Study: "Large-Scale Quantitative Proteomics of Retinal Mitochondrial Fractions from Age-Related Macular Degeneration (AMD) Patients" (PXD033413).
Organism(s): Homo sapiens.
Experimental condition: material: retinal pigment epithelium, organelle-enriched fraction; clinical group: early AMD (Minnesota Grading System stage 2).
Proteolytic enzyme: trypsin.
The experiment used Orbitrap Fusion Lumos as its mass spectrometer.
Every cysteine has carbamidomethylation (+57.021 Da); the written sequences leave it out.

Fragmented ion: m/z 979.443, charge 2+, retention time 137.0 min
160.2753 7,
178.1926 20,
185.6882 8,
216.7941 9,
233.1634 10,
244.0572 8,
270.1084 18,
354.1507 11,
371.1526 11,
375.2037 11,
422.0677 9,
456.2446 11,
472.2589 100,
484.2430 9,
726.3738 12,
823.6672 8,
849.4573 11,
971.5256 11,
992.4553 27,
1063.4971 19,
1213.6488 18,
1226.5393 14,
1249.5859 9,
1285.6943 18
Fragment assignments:
- y8, 992.4553
- y10, 1226.5393
- b9, 1063.4971
Proposed peptides:
1. DSPVFWYAPECLMQSK	60%
2. other	40%
Measured neutral mass: 1956.871 Da
Likely also present: IFPGDTILETGEVIPPMK [z=2] - y3 375.2037, y4 472.2589, y9 971.5256, y11 1213.6488